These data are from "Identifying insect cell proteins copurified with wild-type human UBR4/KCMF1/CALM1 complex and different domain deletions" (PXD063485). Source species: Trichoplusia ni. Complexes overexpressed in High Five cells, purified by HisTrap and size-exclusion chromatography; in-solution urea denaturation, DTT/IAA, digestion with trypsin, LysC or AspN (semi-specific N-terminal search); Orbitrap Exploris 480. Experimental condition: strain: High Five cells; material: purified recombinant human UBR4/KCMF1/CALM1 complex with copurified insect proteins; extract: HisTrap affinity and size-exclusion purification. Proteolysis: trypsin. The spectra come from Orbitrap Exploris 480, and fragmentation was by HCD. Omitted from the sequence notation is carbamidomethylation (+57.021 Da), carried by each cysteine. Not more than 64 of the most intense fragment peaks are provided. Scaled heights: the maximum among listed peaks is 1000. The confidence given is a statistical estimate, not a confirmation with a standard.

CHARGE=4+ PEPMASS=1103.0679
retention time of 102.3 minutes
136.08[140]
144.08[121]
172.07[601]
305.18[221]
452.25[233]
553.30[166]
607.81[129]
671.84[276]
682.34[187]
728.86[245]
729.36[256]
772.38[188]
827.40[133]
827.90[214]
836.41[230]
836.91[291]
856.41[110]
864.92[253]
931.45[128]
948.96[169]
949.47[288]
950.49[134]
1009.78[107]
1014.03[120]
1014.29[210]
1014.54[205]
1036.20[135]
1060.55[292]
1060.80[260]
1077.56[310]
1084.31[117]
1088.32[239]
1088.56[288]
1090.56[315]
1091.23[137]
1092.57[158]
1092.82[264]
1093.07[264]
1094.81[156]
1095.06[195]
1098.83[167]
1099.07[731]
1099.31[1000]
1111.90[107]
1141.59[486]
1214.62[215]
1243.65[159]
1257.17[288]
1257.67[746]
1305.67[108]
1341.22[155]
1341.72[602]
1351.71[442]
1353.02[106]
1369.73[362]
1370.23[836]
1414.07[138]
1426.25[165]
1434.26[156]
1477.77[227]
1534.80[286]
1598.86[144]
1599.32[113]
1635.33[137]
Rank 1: [Carbamyl]-QWPARPGLQHQNSQGPAPSVTLNRTINLYPLTNYTFGTK [40%]; alternatively other [60%]
Neutral mass: 4408.242 Da
What each peak is:
- 305.18: y3
- 452.25: y4
- 553.30: y5
- 931.45: y8
- 1141.59: y10
- 1257.17: y22++
- 1341.22: y24++
- 1369.73: y25++
- 172.07: b1
- 682.34: b5
- 836.41: b7
- 1077.56: b9
- 1214.62: b10
- 607.81: b10++
- 671.84: b11++
- 728.86: b12++
- 772.38: b13++
- 864.92: b15++
- 948.96: b17++
- 827.40: b14-H2O++
- 827.90: b14-NH3++
- 856.41: b15-NH3++
- 144.08: a1
- 136.08: Y immonium
- 729.36: b12++ M+1
- 949.47: b17++ M+1
- 1257.67: y22++ M+1
- 1370.23: y25++ M+1